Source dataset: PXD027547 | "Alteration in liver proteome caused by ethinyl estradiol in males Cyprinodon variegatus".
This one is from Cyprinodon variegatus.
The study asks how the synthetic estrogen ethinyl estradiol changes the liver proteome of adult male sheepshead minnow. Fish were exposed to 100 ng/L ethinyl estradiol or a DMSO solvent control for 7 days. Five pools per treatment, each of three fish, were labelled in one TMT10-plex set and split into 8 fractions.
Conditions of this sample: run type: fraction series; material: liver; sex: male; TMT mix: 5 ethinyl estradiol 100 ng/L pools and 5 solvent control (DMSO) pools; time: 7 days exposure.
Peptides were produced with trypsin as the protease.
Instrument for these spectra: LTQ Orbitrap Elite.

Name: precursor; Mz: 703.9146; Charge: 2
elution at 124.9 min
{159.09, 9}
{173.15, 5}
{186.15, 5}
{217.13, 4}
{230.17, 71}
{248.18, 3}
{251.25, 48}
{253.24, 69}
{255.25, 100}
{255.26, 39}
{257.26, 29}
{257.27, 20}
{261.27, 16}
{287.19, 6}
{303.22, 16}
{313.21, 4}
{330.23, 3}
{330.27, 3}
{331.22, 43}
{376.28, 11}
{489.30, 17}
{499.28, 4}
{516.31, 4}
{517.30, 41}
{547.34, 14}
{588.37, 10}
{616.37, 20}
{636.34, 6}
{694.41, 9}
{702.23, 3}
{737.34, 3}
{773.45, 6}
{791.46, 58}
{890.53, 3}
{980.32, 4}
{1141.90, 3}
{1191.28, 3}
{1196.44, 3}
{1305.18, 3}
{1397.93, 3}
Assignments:
y1 +K(tmt): 376.28
y3 +GN: 547.34
y4 +F: 694.41
y5 +P: 791.46
y6 +V: 890.53
b1 +(tmt)-T: 331.22
b2 +W: 517.30
b3 +V: 616.37
b2-H2O: 499.28
a1: 303.22
a2: 489.30
a3: 588.37
imm(W): 159.09
tag ion: 230.17
Proposed peptide: (tmt)-TWVPFGNK(tmt)
Posterior probability: 0.99
Molecular formula: C62[13C]8H105N13[15N]2O15
Calculated monoisotopic mass: 1405.8124 Da
Observed mass: 1405.815 Da
Order not shown by the fragments: G6-N7